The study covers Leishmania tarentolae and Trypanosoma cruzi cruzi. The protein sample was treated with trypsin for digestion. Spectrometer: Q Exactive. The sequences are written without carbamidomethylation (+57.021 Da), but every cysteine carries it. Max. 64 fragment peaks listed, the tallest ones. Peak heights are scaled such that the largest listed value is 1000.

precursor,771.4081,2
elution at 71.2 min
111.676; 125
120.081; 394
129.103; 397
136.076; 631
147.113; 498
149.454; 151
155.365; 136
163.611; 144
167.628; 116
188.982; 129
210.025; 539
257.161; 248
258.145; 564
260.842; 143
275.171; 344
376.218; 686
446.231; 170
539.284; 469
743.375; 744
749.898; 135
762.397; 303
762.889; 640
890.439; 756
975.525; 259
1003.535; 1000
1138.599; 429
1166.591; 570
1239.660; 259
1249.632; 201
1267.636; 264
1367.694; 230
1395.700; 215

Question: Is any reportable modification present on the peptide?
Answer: No, there is none to report.

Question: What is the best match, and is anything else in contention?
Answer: RTNVGSQFLYTQK
Match confidence: very high

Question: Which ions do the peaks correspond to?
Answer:
* 120.08 = imm. F
* 129.10 = y_1-H2O
* 136.08 = imm. Y
* 147.11 = y_1
* 257.16 = y_2-H2O
* 258.15 = y_2-NH3
* 275.17 = y_2
* 376.22 = y_3
* 539.28 = y_4
* 743.38 = b_7
* 762.40 = precursor-H2O^2+
* 762.89 = precursor-NH3^2+
* 890.44 = b_8
* 1003.54 = b_9
* 1138.60 = a_10
* 1166.59 = b_10
* 1249.63 = b_11-H2O
* 1267.64 = b_11
* 1367.69 = y_12-H2O
* 1395.70 = b_12

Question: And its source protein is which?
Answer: Ribosomal protein L22p/L17e (C3747_83g181, A0A2V2WL28, Trypanosoma cruzi), residues 17 to 29 (shared; other genes: 2).